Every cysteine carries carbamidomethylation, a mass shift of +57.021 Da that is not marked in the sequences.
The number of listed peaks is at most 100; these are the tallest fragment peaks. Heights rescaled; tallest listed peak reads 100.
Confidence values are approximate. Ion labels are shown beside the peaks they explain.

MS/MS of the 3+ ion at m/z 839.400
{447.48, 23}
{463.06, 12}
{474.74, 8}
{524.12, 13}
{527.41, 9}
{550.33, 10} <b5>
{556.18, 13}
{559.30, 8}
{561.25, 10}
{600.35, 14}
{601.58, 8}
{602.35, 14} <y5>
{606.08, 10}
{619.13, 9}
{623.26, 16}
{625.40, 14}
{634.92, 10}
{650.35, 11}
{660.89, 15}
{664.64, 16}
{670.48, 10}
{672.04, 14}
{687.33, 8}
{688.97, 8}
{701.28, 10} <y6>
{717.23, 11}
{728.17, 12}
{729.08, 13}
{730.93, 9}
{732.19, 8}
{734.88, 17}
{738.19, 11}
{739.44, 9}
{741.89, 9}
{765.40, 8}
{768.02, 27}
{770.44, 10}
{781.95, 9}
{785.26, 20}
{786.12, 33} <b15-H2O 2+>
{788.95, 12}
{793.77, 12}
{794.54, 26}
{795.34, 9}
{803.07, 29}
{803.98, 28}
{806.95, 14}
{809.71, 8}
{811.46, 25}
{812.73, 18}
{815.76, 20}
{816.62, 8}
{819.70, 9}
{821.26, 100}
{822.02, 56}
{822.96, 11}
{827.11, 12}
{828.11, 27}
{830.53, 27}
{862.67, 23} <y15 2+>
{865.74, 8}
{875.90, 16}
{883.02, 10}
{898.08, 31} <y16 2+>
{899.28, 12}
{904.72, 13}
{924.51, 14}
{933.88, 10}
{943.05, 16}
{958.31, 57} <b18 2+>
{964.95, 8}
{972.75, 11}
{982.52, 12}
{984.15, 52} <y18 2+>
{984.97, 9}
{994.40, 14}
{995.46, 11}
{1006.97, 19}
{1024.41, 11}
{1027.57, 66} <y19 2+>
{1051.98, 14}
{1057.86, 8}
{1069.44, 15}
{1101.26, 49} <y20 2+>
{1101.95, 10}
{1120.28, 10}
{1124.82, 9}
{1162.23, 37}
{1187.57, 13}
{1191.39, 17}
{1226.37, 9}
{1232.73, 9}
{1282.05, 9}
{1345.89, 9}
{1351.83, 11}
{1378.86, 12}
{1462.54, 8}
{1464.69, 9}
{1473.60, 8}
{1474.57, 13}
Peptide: SEVFSTAADNQTSVEINVLQGER and a sodium ion in place of a proton (+21.982 Da), position not fixed by the fragments (40%) or something unlisted (60%)
Measured neutral mass: 2515.178 Da

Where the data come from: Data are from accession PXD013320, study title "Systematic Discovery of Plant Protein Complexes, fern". organism=Ceratopteris richardii. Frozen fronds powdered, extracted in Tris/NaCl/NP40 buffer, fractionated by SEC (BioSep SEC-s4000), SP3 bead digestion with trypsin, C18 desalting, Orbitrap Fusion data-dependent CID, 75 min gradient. The peptides result from digestion with trypsin. Analysis was carried out on Orbitrap Fusion. Fragment m/z values are accurate only to about 0.5.